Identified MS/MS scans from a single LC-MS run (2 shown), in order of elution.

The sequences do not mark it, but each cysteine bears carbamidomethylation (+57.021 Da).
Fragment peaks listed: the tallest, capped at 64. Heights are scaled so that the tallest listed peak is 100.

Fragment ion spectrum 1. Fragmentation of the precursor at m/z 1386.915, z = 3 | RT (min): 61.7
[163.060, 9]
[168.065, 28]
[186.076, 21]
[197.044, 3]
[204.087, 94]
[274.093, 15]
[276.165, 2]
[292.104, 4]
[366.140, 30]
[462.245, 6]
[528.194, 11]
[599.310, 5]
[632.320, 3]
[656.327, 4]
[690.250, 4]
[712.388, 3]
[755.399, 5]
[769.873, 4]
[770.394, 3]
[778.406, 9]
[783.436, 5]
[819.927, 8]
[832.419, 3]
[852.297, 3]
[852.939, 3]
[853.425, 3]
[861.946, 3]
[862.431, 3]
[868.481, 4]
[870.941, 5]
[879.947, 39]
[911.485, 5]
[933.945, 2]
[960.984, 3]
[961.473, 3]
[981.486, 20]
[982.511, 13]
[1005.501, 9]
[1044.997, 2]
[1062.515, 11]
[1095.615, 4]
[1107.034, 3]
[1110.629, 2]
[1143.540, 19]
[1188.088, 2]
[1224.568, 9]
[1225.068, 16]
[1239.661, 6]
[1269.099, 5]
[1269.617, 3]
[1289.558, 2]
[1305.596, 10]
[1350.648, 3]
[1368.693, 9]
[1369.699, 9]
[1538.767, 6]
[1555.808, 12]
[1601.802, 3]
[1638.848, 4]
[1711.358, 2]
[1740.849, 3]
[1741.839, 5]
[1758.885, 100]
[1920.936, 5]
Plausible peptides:
#1 SAN[Glycan:HexNAc5Hex8NeuAc1]STLAQALHWTR (confidence 90%)
Molecular formula: C166H268N28O94
Explained intensity: 74%
Source protein: Lipase maturation factor 2 (LMF2, Q9BU23)
Location: 614-627
Residues the ladder does not order: S1-T5, T13-R14
Matched peaks: Y1 1758.89 | oxonium HexNAc 204.09 | Y1 2+ 879.95 | oxonium HexHexNAc 366.14 | oxonium HexNAc-2H2O 168.07 | oxonium HexNAc-H2O 186.08 | Y2 2+ 981.49 | Y4 2+ 1143.54 | Y5 2+ M+1 1225.07 | oxonium NeuAc-H2O 274.09 | y8 982.51 | Y0 1555.81 | oxonium Hex2HexNAc 528.19 | Y3 2+ 1062.52 | Y0 2+ 778.41 | Y5 2+ 1224.57 | y3 462.25 | y6 783.44 | y4 599.31 | y7 911.49 | oxonium NeuAc 292.10 | y9 1095.62 | b12-NH3 2+ 632.32 | y5 712.39 | y2 276.17

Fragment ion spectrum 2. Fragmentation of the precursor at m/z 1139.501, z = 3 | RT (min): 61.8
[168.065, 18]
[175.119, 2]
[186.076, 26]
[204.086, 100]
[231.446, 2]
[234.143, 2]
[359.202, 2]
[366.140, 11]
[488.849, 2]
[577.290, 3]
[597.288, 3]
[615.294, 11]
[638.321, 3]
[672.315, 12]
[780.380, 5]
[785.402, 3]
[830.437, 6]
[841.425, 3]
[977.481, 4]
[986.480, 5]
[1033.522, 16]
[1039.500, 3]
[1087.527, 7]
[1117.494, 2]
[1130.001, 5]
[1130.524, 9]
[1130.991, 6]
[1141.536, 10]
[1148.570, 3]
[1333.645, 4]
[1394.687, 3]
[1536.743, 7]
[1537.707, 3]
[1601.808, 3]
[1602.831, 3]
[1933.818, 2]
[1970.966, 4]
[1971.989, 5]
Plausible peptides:
#1 LQGLENWGQDPGVSANASK plus an N-glycan near 1445 Da; its composition is open, taking the precursor as the M+1 isotope peak (confidence 90%)
Matched peaks: oxonium HexNAc 204.09 | oxonium HexNAc-H2O 186.08 | oxonium HexNAc-2H2O 168.07 | oxonium HexHexNAc 366.14 | b10 1141.54 | y12 1130.52 | Y1 2+ 1087.53 | y9 830.44 | Y0 1970.97 | b6-NH3 638.32 | b7 841.43 | b13 1394.69 | y6 577.29 | y2 234.14

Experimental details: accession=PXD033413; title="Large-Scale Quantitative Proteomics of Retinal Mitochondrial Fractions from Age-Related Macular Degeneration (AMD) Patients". Sample origin: Homo sapiens. Recorded for this sample: material: retinal pigment epithelium, organelle-enriched fraction; clinical group: early AMD (Minnesota Grading System stage 2). Proteolysis was carried out with trypsin. Spectra were acquired on Orbitrap Fusion Lumos.